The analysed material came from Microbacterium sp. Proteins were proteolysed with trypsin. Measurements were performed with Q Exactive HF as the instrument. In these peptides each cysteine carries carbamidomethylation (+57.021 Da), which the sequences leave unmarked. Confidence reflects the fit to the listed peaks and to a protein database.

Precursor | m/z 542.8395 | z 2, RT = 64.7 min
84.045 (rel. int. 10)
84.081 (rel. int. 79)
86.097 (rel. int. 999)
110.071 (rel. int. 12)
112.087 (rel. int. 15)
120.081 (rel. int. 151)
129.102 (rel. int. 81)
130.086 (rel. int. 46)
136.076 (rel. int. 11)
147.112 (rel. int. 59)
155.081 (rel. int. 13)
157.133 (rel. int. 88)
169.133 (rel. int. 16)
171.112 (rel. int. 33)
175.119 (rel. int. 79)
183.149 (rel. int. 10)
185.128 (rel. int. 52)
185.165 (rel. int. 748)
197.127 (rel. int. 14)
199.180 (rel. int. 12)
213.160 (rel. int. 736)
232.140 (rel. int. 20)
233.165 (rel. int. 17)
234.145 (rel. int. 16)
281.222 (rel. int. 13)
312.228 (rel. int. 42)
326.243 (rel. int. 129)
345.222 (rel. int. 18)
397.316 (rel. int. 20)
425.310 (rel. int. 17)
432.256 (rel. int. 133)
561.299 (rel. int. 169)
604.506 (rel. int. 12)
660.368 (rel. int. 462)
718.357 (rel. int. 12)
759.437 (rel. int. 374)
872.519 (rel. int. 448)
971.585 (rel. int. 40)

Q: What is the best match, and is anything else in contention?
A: LVIVVESLGR (firm, 99%)

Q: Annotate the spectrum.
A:
175.119: y1
232.140: y2
345.222: y3
432.256: y4
561.299: y5
660.368: y6
759.437: y7
872.519: y8
971.585: y9
213.160: b2
326.243: b3
425.310: b4
185.165: a2
397.316: a4
171.112: internal LG
312.228: internal VIV
84.045: Imm-E-H2O
86.097: Imm-L/I
112.087: Imm-R-NH3